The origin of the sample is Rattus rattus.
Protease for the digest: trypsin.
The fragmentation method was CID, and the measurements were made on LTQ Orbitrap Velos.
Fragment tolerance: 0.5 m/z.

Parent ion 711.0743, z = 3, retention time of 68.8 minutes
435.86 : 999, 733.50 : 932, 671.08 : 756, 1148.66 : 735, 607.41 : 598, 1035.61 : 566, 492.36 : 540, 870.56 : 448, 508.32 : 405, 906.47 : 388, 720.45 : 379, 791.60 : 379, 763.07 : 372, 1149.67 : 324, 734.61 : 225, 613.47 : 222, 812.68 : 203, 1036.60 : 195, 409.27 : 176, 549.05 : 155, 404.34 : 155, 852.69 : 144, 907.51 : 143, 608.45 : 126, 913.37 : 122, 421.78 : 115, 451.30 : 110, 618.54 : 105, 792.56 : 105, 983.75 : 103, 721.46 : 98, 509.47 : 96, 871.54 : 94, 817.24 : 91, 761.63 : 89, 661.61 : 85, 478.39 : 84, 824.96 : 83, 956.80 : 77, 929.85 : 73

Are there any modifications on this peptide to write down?
Yes, specifically an iTRAQ 8-plex tag on the N-terminus.

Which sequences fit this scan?
[iTRAQ8plex]-VTLDHIIEDALVVSFR (high, 99%)

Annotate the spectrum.
404.34 [b1] | 409.27 [y3] | 435.86 [b5(2+)] | 492.36 [b6(2+)] | 508.32 [y4] | 509.47 [y4 13C] | 549.05 [b7(2+)] | 607.41 [y5] | 608.45 [y5 13C] | 613.47 [b8(2+)] | 618.54 [b3] | 671.08 [b9(2+)] | 720.45 [y6] | 721.46 [y6 13C] | 733.50 [b4] | 734.61 [b4 13C] | 763.07 [b11(2+)] | 791.60 [y7] | 792.56 [y7 13C] | 812.68 [b12(2+)] | 870.56 [b5] | 871.54 [b5 13C] | 906.47 [y8] | 907.51 [y8 13C] | 983.75 [b6] | 1035.61 [y9] | 1036.60 [y9 13C] | 1148.66 [y10] | 1149.67 [y10 13C]

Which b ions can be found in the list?
b1, b3, b4, b5, b6, b7, b8, b9, b11 and b12.

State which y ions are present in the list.
y3, y4, y5, y6, y7, y8, y9 and y10.